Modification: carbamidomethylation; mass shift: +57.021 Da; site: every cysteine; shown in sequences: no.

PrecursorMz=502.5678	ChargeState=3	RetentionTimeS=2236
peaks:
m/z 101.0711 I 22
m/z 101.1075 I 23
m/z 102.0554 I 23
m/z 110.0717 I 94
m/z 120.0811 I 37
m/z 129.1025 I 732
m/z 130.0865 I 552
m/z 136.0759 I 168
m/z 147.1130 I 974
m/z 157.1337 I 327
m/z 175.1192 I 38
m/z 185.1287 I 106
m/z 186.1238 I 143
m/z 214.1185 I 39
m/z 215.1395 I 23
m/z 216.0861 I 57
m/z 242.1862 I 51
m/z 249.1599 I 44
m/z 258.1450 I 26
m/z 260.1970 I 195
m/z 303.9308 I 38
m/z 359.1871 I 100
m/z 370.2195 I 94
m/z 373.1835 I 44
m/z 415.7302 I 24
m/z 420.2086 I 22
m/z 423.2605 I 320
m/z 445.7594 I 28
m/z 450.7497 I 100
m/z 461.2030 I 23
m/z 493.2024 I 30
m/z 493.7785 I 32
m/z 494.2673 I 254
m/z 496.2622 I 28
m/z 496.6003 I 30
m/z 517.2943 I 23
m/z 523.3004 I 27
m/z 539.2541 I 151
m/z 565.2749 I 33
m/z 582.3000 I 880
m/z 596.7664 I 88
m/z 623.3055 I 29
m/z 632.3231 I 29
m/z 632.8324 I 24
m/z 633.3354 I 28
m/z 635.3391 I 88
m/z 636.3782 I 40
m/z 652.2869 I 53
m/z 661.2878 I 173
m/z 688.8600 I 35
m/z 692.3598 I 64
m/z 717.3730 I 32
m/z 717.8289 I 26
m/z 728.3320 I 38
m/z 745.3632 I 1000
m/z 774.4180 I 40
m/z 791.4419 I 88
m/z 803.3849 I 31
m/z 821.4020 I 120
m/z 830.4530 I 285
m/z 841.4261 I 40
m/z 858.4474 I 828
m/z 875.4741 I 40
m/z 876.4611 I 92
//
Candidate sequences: {"ALEN(+0.98)CREDLQEK": 0.99}
Modified residues: deamidation on N4
Theoretical neutral mass: 1504.6828 Da
Precursor error: -0.8 ppm
Backbone bonds with an ion: 7 of 11
Precursor neutral mass: 1504.682 Da
Stretches of unproven order: C5-E7, L9-E11
What each peak is:
  101.0711 immonium Q
  101.1075 immonium K
  102.0554 immonium E
  129.1025 y1-H2O
  130.0865 y1-NH3
  147.1130 y1
  157.1337 a2
  185.1287 b2
  258.1450 y2-H2O
  517.2943 y4
  539.2541 y8(2+)
  596.7664 y9(2+)
  632.3231 y5
  652.2869 y10-H2O(2+)
  661.2878 y10(2+)
  717.8289 y11(2+)

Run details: Species of origin: Mus musculus. Recorded for this sample: genotype: wild type; health: healthy. Proteins were digested with trypsin. Spectra were acquired by HCD fragmentation; the instrument was Q Exactive HF-X.